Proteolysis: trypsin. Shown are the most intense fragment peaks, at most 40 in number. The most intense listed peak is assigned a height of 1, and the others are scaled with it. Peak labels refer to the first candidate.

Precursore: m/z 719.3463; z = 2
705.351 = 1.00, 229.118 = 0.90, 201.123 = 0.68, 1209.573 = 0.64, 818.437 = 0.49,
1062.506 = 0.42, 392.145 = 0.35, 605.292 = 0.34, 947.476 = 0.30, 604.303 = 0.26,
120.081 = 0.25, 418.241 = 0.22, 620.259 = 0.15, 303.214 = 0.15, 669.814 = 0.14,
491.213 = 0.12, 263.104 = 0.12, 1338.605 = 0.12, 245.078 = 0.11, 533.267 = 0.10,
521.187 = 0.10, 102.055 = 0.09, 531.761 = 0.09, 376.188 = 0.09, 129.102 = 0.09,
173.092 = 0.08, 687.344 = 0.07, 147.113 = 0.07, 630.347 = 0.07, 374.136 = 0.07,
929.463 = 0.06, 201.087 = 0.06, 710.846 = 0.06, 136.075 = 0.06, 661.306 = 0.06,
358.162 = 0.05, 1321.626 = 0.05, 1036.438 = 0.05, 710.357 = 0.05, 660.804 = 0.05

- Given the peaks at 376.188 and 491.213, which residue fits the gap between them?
  Delta = 115.025; match: aspartate (D) (residue mass 115.027).

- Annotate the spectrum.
  147.113 y1 +K
303.214 y2 +R
418.241 y3 +D
533.267 y4 +D
604.303 y5 +A
705.351 y6 +T
818.437 y7 +I
947.476 y8 +E
1062.506 y9 +D
531.761 y9++
1209.573 y10 +F
605.292 y10++
1338.605 y11 +E
669.814 y11++
229.118 b2 +VE
376.188 b3 +F
491.213 b4 +D
620.259 b5 +E
129.102 y1-H2O
687.344 y6-H2O
929.463 y8-H2O
660.804 y11-H2O++
201.123 a2
173.092 TA internal
245.078 DE internal
263.104 FD internal
358.162 DEI internal
374.136 EFD-H2O internal
392.145 EFD internal
521.187 EFDE internal
102.055 Imm-E
120.081 Imm-F
661.306 y11-H2O++ isotope

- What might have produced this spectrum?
  VEFDEITADDRK
Match confidence: almost certain
Could also be: none close

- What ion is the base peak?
  For m/z 705.351, the assignment is y6: the last 6 residues (TADDRK), charge 1+.

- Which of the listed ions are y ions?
  y1, y2, y3, y4, y5, y6, y7, y8, y9, y10 and y11.

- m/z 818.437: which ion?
  What appears at m/z 818.437 is y7, namely the last 7 residues (ITADDRK), charge 1+.

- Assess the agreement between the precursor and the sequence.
  Theoretical m/z = 719.3464, thus error = -0.2 ppm.